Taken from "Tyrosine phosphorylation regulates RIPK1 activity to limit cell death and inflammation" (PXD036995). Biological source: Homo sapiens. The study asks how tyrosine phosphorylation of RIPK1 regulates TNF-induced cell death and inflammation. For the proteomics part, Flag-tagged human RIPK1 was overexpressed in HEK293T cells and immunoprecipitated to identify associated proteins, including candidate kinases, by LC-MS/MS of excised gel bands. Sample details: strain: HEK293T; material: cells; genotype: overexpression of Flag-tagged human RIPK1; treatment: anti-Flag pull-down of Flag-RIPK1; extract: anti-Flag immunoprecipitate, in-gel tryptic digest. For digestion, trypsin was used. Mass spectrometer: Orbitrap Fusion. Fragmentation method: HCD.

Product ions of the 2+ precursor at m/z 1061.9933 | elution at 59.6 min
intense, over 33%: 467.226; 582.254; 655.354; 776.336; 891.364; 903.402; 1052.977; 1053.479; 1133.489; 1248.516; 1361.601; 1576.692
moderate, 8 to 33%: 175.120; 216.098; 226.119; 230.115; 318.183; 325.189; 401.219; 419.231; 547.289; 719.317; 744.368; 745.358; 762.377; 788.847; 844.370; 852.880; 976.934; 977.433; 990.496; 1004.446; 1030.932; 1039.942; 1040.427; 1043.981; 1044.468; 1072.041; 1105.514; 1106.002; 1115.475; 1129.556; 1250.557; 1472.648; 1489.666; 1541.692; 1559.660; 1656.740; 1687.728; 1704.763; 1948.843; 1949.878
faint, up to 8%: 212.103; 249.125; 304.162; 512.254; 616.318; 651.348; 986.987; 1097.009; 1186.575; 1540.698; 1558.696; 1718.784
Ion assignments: 175.120 = y1, 212.103 = int. TQ-H2O, 216.098 = int. QS, 230.115 = int. TQ, 249.125 = int. FT, 304.162 = y2, 318.183 = b3, 401.219 = b4-H2O, 419.231 = b4, 467.226 = y3, 547.289 = b5, 582.254 = y4, 744.368 = b7-H2O, 745.358 = b7-NH3, 762.377 = b7, 776.336 = y5, 788.847 = y12^2, 844.370 = y13-NH3^2, 852.880 = y13^2, 891.364 = y6, 903.402 = y14^2, 976.934 = y15^2, 977.433 = y15^2 13C, 990.496 = b9, 1004.446 = y7, 1052.977 = parent-H2O^2, 1053.479 = parent-NH3^2, 1115.475 = y8-H2O, 1133.489 = y8, 1248.516 = y9, 1361.601 = y10, 1489.666 = y11, 1559.660 = y12-NH3, 1576.692 = y12, 1687.728 = y13-NH3, 1704.763 = y13
Peptide call: LGFTQSQIDEIDH(cam)DYER
Estimated confidence: likely, 70%
Competing matches: none in contention